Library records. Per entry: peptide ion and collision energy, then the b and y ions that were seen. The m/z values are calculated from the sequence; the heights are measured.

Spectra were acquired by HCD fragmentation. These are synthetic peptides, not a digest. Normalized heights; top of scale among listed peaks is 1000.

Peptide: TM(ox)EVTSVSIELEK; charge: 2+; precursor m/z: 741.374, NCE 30
peak 147.113 87 [y1]
peak 249.090 582 [b2]
peak 276.155 93 [y2]
peak 378.133 517 [b3]
peak 389.239 130 [y3]
peak 477.201 154 [b4]
peak 518.282 181 [y4]
peak 631.366 80 [y5]
peak 718.398 308 [y6]
peak 817.467 139 [y7]
peak 904.499 360 [y8]
peak 1005.546 1000 [y9]
peak 1104.615 286 [y10]
peak 1233.657 598 [y11]

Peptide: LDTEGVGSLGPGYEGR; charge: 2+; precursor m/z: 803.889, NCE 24
peak 175.119 24 [y1]
peak 229.118 67 [b2]
peak 232.140 101 [y2]
peak 330.166 65 [b3]
peak 361.183 140 [y3]
peak 459.209 69 [b4]
peak 516.230 93 [b5]
peak 524.246 33 [y4]
peak 574.788 40 [y12^2]
peak 615.298 227 [b6]
peak 639.310 44 [y13^2]
peak 672.320 62 [b7]
peak 678.321 336 [y6]
peak 689.833 147 [y14^2]
peak 735.342 773 [y7]
peak 747.347 39 [y15^2]
peak 759.352 67 [b8]
peak 848.426 218 [y8]
peak 872.436 89 [b9]
peak 929.457 80 [b10]
peak 935.458 227 [y9]
peak 992.480 1000 [y10]
peak 1091.548 126 [y11]
peak 1148.569 270 [y12]
peak 1277.612 44 [y13]
peak 1378.660 27 [y14]

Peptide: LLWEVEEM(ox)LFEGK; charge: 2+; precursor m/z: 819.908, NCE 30
peak 147.113 80 [y1]
peak 204.134 476 [y2]
peak 227.175 422 [b2]
peak 333.177 306 [y3]
peak 413.255 241 [b3]
peak 480.245 477 [y4]
peak 542.297 284 [b4]
peak 549.263 33 [y9^2]
peak 593.329 250 [y5]
peak 641.366 79 [b5]
peak 706.824 116 [y11^2]
peak 740.365 198 [y6]
peak 770.408 23 [b6]
peak 869.407 385 [y7]
peak 998.450 784 [y8]
peak 1046.486 70 [b8]
peak 1097.518 1000 [y9]
peak 1226.561 684 [y10]
peak 1412.640 388 [y11]